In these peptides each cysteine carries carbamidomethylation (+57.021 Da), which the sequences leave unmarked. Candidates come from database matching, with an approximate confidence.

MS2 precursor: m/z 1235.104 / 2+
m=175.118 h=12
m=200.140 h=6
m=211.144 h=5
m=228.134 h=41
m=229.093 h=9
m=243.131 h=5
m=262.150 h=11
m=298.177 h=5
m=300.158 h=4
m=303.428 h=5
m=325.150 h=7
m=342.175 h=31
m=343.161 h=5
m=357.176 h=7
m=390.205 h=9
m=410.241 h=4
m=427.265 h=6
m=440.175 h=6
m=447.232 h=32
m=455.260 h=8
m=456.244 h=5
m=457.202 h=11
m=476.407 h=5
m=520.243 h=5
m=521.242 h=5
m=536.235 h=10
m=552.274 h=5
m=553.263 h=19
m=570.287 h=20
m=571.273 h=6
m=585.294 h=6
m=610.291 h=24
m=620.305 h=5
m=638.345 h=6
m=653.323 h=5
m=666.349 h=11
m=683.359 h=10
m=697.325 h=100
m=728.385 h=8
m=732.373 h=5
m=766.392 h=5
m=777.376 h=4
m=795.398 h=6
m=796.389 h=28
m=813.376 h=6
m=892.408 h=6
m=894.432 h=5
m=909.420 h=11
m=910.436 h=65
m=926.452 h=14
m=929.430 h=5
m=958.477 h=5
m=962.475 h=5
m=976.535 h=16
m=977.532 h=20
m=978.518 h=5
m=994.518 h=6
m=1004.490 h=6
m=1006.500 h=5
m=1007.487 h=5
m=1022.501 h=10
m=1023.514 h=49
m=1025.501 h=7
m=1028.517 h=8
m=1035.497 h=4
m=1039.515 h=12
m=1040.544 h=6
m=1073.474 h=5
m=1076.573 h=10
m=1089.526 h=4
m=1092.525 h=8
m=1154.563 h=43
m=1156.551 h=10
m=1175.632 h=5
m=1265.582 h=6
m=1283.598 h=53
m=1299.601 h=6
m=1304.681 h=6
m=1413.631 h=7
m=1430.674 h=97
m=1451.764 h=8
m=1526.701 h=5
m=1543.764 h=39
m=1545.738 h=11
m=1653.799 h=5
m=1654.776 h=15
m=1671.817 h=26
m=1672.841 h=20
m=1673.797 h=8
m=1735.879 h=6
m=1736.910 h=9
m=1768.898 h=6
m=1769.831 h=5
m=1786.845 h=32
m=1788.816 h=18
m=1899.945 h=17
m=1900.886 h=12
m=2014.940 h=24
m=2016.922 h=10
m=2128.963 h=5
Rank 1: INNLDLDQLFEMLNVSYGQSR
Posterior probability: 0.99
Other possibilities: none
Elemental formula: C107H169N29O36S
Explained intensity: 71%
Backbone bonds with an ion: 19 of 20
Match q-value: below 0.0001
Source protein: 3-hydroxyisobutyrate dehydrogenase (BATR1942_02815, A0ABM5LUM6)
Protein's organism: Bacillus atrophaeus
Residues the ladder does not order: I1-N2
Identified fragments:
697.325 → y6
1430.674 → y12
910.436 → y8
1283.598 → y11
1023.514 → y9
1154.563 → y10
228.134 → b2
1543.764 → y13
1786.845 → y15
447.232 → y4
342.175 → b3
796.389 → y7
1671.817 → y14
2014.940 → y17
610.291 → y5
570.287 → b5
553.263 → b5-NH3
1899.945 → y16
1654.776 → y14-NH3
926.452 → b8
175.118 → y1
909.420 → b8-NH3
666.349 → b6-NH3
457.202 → int NNLD
262.150 → y2
1022.501 → b9-NH3
683.359 → b6
390.205 → y3
229.093 → int NN
1673.797 → b14
455.260 → b4
357.176 → int LDQ
325.150 → b3-NH3
1413.631 → y12-NH3
200.140 → a2
1265.582 → y11-H2O
427.265 → a4
343.161 → int NLD
456.244 → int NLDL
1653.799 → y14-H2O
1769.831 → y15-NH3
1526.701 → y13-NH3
552.274 → b5-H2O
521.242 → int LFEM
1006.500 → y9-NH3

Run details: The material is from Bacillus atrophaeus ATCC 9372. Sample details: strain: ATCC 9372; material: spores; extract: SDS-PAGE single band, trypsin digest. Digestion of the proteins employed trypsin. The data come from Q Exactive HF.